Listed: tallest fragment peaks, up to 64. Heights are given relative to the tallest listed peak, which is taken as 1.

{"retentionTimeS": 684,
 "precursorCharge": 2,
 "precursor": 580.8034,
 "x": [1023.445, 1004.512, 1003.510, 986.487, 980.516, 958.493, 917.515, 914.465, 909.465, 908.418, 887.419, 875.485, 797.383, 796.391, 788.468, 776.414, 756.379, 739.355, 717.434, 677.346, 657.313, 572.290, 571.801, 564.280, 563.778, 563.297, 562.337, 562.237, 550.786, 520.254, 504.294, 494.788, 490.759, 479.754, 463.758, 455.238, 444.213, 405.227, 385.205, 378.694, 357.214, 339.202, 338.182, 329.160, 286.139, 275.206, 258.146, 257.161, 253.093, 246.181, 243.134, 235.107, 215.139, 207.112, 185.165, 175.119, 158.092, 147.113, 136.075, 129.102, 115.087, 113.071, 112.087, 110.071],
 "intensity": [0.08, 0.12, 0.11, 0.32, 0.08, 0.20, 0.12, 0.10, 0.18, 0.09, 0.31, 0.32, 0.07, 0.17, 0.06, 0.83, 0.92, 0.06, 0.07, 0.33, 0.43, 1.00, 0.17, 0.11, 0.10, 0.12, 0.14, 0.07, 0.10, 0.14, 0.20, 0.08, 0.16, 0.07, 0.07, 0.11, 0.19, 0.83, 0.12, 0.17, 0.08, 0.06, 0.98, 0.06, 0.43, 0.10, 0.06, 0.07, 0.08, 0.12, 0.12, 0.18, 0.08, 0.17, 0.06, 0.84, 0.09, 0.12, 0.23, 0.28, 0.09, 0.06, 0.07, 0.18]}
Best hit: YAIRHDMVR
Probability: 99%
Modified residues: none; Calculated monoisotopic mass: 1159.5920 Da; Share of listed intensity explained: 57%; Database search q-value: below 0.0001; From protein: N-acylglucosamine 2-epimerase (Amuc_1947, B2UNP4); Position in protein: 331-339; Taxon: Akkermansia muciniphila; Neutral mass: 1159.592 Da
Ions assigned: 110.071 is imm. H | 112.087 is imm. R-NH3 | 136.075 is imm. Y | 158.092 is y1-NH3 | 175.119 is y1 | 207.112 is a2 | 235.107 is b2 | 253.093 is int HD | 257.161 is y2-NH3 | 329.160 is y5²⁺ | 378.694 is b6²⁺ | 405.227 is y3 | 444.213 is b7²⁺ | 455.238 is y7-NH3²⁺ | 463.758 is y7²⁺ | 490.759 is y8-NH3²⁺ | 504.294 is b4 | 520.254 is y4 | 571.801 is p-H2O²⁺ | 572.290 is p-NH3²⁺ | 657.313 is y5 | 739.355 is b6-NH3 | 756.379 is b6 | 796.391 is y6-NH3 | 887.419 is b7 | 909.465 is y7-NH3 | 958.493 is a8 | 980.516 is y8-NH3 | 986.487 is b8
Likely interfering peptide: GDLVVDSAEKK (2+, m/z 580.81): 147.113 is y1 | 275.206 is y2 | 286.139 is b3 | 385.205 is b4 | 677.346 is y6 | 776.414 is y7 | 875.485 is y8

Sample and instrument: The analysed material came from Akkermansia muciniphila ATCC BAA-835. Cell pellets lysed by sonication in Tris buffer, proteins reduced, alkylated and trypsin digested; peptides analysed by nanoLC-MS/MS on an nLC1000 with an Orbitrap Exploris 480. Conditions of this sample: strain: MucT (ATCC BAA-835); material: cells; medium: basal medium; treatment: vehicle control; time: 21 h. Digestion: trypsin. Run on Orbitrap Exploris 480, fragmented with HCD.